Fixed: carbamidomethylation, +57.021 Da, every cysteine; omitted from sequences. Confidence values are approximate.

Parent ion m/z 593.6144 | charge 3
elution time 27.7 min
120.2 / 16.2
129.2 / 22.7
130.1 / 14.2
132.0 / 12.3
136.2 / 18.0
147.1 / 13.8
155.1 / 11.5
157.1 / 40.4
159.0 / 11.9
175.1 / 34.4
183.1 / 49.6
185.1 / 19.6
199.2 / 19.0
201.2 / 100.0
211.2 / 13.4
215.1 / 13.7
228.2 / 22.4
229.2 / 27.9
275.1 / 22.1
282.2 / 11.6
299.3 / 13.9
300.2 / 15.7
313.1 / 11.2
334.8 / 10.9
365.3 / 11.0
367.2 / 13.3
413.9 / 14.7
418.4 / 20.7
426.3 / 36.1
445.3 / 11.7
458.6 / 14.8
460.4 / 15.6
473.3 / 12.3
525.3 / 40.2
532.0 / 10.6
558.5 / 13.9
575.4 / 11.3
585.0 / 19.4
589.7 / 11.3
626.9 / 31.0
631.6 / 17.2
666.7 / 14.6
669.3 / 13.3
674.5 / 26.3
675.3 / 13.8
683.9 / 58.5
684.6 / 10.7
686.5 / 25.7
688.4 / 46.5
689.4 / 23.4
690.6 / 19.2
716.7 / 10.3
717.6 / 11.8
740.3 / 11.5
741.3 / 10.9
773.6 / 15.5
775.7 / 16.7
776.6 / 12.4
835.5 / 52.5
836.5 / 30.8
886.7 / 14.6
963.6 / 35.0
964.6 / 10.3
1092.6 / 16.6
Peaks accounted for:
175.1	y1
426.3	y3
525.3	y4
688.4	y5
835.5	y6
963.6	y7
1092.6	y8
626.9	y9^2
683.9	y10^2
740.3	y11^2
229.2	b2
300.2	b3
282.2	b3-H2O
669.3	b6-H2O
201.2	a2
157.1	y1-H2O or y2^2
418.4	y6^2 or y9^3
120.2	immonium F
136.2	immonium Y
689.4	y5+i
836.5	y6+i
964.6	y7+i
Candidate: EVAINCEQFYVNHR (prob. 99%)
Modifications: only the fixed ones | Formula: C77H115N23O24S | From protein: Small ribosomal subunit protein uS2 (rpsB, P57325) | Observed mass: 1777.821 Da

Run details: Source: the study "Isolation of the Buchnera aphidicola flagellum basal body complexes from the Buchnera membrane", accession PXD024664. Derived from Buchnera aphidicola str. APS (Acyrthosiphon pisum). The sample: strain: APS (symbiont of Acyrthosiphon pisum); material: Buchnera cells isolated from pea aphids; host: Acyrthosiphon pisum line LSR1, 4th instar. The protein sample was treated with trypsin for digestion. The mass spectrometer was Orbitrap Fusion. Fragment tolerance: 0.5 m/z.